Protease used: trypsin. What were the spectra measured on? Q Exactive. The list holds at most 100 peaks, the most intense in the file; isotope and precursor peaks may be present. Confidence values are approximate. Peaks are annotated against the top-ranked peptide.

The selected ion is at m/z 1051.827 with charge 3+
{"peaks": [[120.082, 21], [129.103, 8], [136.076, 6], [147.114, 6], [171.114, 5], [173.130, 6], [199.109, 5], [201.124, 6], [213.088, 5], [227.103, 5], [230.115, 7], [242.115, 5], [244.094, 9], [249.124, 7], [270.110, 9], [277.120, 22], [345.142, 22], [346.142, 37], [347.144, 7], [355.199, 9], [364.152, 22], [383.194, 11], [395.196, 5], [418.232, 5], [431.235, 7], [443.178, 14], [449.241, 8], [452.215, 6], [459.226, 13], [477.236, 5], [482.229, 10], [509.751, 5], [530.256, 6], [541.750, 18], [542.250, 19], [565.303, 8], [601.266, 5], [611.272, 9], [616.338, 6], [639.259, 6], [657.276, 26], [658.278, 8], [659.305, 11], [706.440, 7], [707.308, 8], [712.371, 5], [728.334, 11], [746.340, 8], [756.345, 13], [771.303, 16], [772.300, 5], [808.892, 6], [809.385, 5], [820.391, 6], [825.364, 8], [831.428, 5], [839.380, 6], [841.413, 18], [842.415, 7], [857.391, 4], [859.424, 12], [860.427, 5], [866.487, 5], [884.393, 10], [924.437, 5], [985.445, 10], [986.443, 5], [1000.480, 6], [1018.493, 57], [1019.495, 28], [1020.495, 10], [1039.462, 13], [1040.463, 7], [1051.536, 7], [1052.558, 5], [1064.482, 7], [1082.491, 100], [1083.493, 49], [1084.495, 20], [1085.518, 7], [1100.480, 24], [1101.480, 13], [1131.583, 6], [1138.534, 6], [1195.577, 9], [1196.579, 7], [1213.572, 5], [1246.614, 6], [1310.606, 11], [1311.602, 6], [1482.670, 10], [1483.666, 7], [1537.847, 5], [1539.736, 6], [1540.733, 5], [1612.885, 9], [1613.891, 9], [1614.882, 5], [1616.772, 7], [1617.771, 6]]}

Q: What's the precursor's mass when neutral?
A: The value is 3152.459 Da, the product of (m/z − 1.00728) and 3.

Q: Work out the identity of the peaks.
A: 147.11 = y1 +K, 395.20 = y3 +TM[Oxidation], 482.23 = y4 +S, 611.27 = y5 +E, 771.30 = y6 +C[Carbamidomethyl], 884.39 = y7 +L, 985.45 = y8 +T, 1082.49 = y9 +P, 541.75 = y9(2+), 1195.58 = y10 +I, 1310.61 = y11 +D, 277.12 = b2 +FE, 364.15 = b3 +S, 477.24 = b4 +I, 746.34 = b7 +PDG, 859.42 = b8 +L, 1085.52 = b10 +PE, 129.10 = y1-18, 418.23 = y4-64, 707.31 = y6-64, 820.39 = y7-64, 1018.49 = y9-64, 1064.48 = y9-18, 509.75 = y9-64(2+), 1131.58 = y10-64, 346.14 = b3-18, 459.23 = b4-18, 728.33 = b7-18, 841.41 = b8-18, 249.12 = a2, 449.24 = a4, 831.43 = a8, 171.11 = int. GL, 173.13 = int. SI-28, 199.11 = int. PT, 201.12 = int. SI, 213.09 = int. PD, 227.10 = int. PE, 230.12 = int. TQ, 244.09 = int. QD, 270.11 = int. PDG, 345.14 = int. TQD, 383.19 = int. IPDG, 443.18 = int. PETD, 542.25 = int. PETDV, 601.27 = int. PTLC[Carbamidomethyl]E, 657.28 = int. PETDVD, 120.08 = immonium F, 347.14 = b3-18 13C, 658.28 = int. PETDVD 13C, 772.30 = y6 13C, 842.42 = b8-18 13C, 860.43 = b8 13C, 986.44 = y8 13C, 1019.50 = y9-64 13C, 1020.50 = y9-64 13C2, 1083.49 = y9 13C, 1084.50 = y9 13C2, 1196.58 = y10 13C, 1311.60 = y11 13C

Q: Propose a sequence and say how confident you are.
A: FESIPDGLPETDVDVTQDIPTLC[Carbamidomethyl]ESTM[Oxidation]K
Estimated confidence: confident
Runners-up: none

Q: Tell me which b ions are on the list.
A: b2, b3, b4, b7, b8 and b10.

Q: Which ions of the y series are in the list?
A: y1, y3, y4, y5, y6, y7, y8, y9, y10 and y11.

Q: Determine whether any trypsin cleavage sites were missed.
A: Missed cleavages: none.

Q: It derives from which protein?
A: UDP-glycosyltransferase 85A2 (UGT85A2, Q9ZWJ3), residues 68 to 95 (other genes whose proteins hold it: 4).